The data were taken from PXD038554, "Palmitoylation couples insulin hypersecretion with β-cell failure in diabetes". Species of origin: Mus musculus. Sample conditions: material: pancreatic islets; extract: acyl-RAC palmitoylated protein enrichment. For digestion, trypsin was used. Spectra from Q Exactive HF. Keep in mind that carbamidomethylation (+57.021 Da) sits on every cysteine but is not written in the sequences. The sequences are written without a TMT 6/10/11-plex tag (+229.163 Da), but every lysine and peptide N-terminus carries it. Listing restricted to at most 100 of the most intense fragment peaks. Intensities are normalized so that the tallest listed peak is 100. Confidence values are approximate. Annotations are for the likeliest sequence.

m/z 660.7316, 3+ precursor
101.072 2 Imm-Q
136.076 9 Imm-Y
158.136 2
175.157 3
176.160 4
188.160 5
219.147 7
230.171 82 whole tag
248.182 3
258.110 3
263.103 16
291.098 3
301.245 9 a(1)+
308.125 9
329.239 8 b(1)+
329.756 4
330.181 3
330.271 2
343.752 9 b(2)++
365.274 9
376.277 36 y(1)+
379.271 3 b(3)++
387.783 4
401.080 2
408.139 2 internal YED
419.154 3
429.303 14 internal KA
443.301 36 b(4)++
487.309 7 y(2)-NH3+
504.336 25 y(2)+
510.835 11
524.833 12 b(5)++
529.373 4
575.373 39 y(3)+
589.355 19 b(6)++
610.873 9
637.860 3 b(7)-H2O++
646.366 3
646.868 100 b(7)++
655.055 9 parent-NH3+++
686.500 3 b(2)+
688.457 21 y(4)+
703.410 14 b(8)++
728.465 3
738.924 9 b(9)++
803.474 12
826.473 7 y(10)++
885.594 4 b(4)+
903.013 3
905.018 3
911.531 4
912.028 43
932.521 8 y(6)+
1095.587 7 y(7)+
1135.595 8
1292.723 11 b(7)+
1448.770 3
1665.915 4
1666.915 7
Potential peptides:
* VKAQYEDIAQK 0.99
PTMs: only the fixed ones; Formula: C81[13C]12H153N18[15N]3O25; Monoisotopic mass: 1979.1660 Da; Precursor mass error: +3.5 ppm; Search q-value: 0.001; Measured neutral mass: 1979.173 Da; Termini: one end was not made by the enzyme; Stretches of unproven order: none